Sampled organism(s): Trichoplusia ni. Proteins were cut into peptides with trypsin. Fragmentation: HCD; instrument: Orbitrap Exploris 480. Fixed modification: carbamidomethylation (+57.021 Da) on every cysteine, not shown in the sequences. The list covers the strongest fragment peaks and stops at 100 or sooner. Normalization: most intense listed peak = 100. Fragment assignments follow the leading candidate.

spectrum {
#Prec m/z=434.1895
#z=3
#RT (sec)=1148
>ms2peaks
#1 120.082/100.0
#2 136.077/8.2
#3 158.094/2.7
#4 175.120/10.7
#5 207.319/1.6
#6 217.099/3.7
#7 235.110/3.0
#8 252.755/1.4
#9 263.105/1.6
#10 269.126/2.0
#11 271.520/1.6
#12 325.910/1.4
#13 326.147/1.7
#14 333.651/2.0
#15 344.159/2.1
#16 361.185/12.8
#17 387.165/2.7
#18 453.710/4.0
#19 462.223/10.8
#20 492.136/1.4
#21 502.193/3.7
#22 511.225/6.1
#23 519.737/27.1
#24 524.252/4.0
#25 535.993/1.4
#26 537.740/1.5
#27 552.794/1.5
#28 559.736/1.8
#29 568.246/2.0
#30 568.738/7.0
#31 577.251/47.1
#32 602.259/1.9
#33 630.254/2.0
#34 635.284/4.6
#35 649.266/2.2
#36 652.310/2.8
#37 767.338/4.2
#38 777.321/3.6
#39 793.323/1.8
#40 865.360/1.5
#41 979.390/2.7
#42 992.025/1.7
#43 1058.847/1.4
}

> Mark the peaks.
[(120.082, "imm F"), (136.077, "imm Y"), (158.094, "y(1)-NH3"), (175.120, "y(1)"), (235.110, "a(2)"), (263.105, "b(2)"), (344.159, "y(3)-NH3"), (361.185, "y(3)"), (387.165, "int(DDR)"), (453.710, "y(7)-NH3++"), (462.223, "y(7)++"), (502.193, "int(DDRD)"), (511.225, "y(8)-NH3++"), (519.737, "y(8)++"), (524.252, "y(4)"), (568.246, "y(9)-H2O++"), (568.738, "y(9)-NH3++"), (577.251, "y(9)++"), (635.284, "y(5)-NH3"), (649.266, "b(5)"), (652.310, "y(5)"), (767.338, "y(6)"), (777.321, "b(6)"), (979.390, "b(8)-H2O")]

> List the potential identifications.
{"FDDRDQYGER": 0.99}

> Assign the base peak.
It is imm F at m/z 120.082: the immonium ion of phenylalanine.

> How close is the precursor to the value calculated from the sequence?
The theoretical value, m/z 434.1899, yields a relative error of -1.0 ppm.